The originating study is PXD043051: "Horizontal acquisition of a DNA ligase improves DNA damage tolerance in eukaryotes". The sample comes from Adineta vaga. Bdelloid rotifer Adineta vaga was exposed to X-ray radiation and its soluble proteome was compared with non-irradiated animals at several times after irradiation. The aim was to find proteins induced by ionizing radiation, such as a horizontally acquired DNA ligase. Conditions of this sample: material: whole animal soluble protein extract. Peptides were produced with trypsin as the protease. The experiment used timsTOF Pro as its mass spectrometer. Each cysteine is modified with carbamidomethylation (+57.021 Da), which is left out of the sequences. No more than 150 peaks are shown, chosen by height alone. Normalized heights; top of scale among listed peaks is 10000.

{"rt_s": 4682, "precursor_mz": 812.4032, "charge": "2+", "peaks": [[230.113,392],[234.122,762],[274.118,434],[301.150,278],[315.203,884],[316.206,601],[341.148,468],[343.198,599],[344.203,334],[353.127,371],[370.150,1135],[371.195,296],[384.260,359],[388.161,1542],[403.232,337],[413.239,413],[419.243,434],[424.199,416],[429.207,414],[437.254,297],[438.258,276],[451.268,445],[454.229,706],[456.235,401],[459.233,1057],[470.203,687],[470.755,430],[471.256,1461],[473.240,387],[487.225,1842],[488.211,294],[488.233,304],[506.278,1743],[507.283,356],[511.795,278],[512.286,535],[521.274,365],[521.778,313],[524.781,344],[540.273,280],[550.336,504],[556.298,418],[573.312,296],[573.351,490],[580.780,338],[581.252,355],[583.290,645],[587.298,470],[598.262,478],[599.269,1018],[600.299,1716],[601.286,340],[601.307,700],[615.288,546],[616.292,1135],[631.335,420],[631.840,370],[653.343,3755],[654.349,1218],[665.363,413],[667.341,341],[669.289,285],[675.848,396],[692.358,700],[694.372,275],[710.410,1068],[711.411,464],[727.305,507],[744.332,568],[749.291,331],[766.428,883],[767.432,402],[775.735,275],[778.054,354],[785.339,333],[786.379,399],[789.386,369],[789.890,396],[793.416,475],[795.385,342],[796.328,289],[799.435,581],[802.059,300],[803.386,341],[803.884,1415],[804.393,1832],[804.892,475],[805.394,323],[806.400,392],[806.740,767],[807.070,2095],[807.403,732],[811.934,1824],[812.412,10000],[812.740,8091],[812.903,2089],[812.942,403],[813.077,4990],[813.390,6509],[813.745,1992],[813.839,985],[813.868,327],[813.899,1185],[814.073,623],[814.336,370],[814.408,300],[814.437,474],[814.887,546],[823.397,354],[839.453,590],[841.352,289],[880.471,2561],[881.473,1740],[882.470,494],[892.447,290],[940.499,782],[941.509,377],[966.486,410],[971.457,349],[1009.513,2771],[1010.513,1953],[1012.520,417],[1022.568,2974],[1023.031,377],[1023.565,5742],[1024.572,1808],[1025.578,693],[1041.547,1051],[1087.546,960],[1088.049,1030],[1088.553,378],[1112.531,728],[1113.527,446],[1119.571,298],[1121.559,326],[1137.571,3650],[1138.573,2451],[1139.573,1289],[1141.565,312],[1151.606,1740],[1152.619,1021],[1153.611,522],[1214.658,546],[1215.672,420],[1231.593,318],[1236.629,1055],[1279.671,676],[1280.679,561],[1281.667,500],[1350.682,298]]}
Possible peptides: {"WSNVQENIFAM(ox)IR": "50%", "WSNVQENIFSMIR": "40%"}
Another sequence also explains some of the peaks.
Precursor neutral mass: 1622.792 Da
Fragment matches for the leading candidate: b2 (274.12) | internal-SNV (301.15) | b3-H2O (370.15) | b3 (388.16) | internal-SNVQ (429.21) | a4 (459.23) | b4-NH3 (470.20) | b4 (487.23) | b4 isotope (488.23) | y4 (506.28) | y4 isotope (507.28) | b5-NH3 (598.26) | b5 (615.29) | y5 (653.34) | y5 isotope (654.35) | y11 2+ (675.85) | b6-NH3 (727.31) | b6 (744.33) | y6 (766.43) | y6 isotope (767.43) | p-NH3 2+ (803.88) | p-NH3 2+ isotope (804.39) | p-NH3 2+ 2nd isotope (804.89) | p-NH3 2+ 3rd isotope (805.39) | b7-NH3 (841.35) | y7 (880.47) | y7 isotope (881.47) | y7 2nd isotope (882.47) | b8 (971.46) | y8 (1009.51) | y8 isotope (1010.51) | y9 (1137.57) | y9 isotope (1138.57) | y9 2nd isotope (1139.57) | y10 (1236.63) | y11 (1350.68)